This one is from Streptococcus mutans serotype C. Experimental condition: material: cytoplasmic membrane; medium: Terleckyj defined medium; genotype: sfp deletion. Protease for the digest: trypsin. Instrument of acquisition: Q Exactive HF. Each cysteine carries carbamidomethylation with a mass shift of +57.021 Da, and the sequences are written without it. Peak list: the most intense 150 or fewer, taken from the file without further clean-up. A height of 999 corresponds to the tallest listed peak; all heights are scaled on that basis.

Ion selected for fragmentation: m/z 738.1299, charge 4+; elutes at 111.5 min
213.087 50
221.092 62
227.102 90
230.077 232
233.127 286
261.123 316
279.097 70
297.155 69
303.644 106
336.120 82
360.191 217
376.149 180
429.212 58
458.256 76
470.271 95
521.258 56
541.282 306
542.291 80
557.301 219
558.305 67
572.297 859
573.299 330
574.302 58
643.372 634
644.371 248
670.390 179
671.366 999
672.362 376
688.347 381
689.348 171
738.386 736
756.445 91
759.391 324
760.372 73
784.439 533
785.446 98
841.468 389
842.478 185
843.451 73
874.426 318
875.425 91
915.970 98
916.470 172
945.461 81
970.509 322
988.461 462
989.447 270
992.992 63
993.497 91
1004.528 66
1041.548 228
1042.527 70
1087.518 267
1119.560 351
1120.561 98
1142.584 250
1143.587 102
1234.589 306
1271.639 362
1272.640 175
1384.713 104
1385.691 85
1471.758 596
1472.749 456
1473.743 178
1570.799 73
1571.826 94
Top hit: RLGMNVLGYDPYVSIETAWNISSHVK (99%)
Modified residues: none; Calculated monoisotopic mass: 2948.4855 Da; Precursor error: +1.7 ppm; Bonds covered: 17 of 25; Species: Streptococcus mutans; Observed mass: 2948.490 Da; Order not fixed by the main ion series: R1-M4, P11-Y12, W19-N20, S23-K26
Fragment assignments:
b_6: 671.366
b_5: 572.297
a_6: 643.372
y_13: 1471.758
b_7: 784.439
y_13+i: 1472.749
b_8: 841.468
y_11: 1271.639
b_10: 1119.560
b_5+i: 573.299
y_8: 970.509
internal PY: 261.123
internal PY-CO: 233.127
y_10: 1142.584
a_6+i: 644.371
y_9: 1041.548
y_5: 557.301
internal PYV: 360.191
b_8+i: 842.478
internal YDP: 376.149
y_6: 670.390
y_13+2i: 1473.743
y_11+i: 1272.640
y_16²⁺+i: 916.470
internal PYVSIE: 689.348
y_12: 1384.713
y_10+i: 1143.587
b_7+i: 785.446
y_16²⁺: 915.970
b_10+i: 1120.561
y_4: 470.271
internal GYD: 336.120
b_4: 458.256
y_14: 1570.799
y_20³⁺: 760.372
internal YD: 279.097
y_5+i: 558.305
b_9: 1004.528
internal GY: 221.092
b_5+2i: 574.302
internal DP: 213.087